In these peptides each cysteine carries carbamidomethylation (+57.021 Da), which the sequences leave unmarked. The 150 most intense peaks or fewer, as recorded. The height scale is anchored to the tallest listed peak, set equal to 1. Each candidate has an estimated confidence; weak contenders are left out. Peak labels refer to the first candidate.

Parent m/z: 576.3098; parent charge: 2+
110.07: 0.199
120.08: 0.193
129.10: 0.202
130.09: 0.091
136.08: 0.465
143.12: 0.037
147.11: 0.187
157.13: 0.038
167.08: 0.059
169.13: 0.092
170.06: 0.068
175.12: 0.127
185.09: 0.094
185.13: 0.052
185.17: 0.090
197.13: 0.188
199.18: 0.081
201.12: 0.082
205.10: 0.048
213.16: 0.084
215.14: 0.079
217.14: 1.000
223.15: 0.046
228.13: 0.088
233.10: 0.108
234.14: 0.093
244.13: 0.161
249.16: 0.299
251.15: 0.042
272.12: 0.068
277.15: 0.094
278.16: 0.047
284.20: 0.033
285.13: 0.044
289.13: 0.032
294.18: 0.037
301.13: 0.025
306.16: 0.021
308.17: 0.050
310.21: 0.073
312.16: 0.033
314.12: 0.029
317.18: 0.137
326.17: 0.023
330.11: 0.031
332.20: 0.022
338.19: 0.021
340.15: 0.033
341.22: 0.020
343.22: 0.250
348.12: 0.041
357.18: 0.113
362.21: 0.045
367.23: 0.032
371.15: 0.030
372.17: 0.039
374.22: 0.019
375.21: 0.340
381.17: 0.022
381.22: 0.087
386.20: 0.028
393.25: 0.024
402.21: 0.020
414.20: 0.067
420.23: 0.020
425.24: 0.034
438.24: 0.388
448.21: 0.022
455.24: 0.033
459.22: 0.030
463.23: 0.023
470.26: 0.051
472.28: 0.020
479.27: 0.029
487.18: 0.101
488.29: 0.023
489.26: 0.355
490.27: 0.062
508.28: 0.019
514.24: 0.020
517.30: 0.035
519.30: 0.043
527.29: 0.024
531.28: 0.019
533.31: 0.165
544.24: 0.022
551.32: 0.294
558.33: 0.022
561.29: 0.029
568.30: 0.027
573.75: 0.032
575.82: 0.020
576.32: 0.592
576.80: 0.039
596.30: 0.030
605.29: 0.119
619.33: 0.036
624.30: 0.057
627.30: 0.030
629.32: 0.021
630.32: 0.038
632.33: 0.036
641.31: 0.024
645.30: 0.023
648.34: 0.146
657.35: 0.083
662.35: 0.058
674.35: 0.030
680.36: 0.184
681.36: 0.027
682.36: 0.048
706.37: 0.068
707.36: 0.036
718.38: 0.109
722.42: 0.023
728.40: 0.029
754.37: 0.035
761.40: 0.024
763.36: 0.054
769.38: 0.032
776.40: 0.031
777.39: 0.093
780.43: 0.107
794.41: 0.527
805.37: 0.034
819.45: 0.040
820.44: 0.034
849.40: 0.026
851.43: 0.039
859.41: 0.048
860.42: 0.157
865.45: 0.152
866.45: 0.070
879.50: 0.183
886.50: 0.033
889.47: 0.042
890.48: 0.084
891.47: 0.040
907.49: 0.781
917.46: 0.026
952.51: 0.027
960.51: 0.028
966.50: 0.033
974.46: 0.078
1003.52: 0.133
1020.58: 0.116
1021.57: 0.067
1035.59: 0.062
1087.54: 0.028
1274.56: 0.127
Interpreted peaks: F immonium at 120.08, y1-18 at 129.10, y1-17 at 130.09, y1 at 147.11, a2 at 217.14, y2 at 234.14, internal-LLN at 341.22, internal-LNE at 357.18, y3 at 381.22, internal-NEIG at 414.20, y4-18 at 420.23, y4 at 438.24, b4-17 at 455.24, internal-LLNE at 470.26, y5-18 at 533.31, y5 at 551.32, p^2 at 576.32, y6-18 at 662.35, y6 at 680.36, y6 iso1 at 681.36, y7-18 at 776.40, y7-17 at 777.39, y7 at 794.41, y8-18 at 889.47, y8 at 907.49, y9 at 1020.58
First choice: MLLNEIGFSK (99%)
Modifications: none
Molecular formula: C52H86N12O15S
Monoisotopic mass: 1150.6056 Da
Precursor mass error: -0.5 ppm
Matched intensity: 40%
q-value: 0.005
Source protein: Uncharacterized protein (g.28463, A0A1B6EMM3)
Order not shown by the fragments: none

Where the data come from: The sample: organism: Cuerna striata; material: spermatostyles (pooled from several males); extract: SDS-PAGE gel slice, in-gel tryptic digest; fraction: gel slice 2. Protease used: trypsin. What were the spectra measured on? Orbitrap Fusion Lumos.